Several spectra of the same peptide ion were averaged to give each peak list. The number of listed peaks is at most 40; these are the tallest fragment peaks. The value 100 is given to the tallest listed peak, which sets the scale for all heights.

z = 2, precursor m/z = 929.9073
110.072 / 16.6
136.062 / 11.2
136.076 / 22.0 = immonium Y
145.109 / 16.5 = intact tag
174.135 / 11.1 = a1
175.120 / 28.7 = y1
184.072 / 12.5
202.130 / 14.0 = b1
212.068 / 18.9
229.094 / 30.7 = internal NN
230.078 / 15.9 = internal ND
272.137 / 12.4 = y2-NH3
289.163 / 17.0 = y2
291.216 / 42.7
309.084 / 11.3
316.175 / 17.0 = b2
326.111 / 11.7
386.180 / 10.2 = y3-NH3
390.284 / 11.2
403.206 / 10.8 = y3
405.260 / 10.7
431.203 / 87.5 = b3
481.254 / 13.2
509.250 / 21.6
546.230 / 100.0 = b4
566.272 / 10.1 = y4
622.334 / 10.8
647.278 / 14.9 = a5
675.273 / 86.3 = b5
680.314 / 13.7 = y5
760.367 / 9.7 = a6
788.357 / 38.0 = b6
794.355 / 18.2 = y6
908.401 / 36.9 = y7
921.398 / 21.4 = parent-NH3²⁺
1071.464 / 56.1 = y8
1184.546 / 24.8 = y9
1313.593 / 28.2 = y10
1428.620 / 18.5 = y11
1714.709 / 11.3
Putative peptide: (itraq4)-GNDDEIYNNNYNNR, probability 99%
Modified residues: an iTRAQ 4-plex tag on the N-terminus; Formula: C73[13C]3H111N24[15N]O30

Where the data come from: The sample under study is from Plasmodium falciparum. Peptide fragmentation: HCD.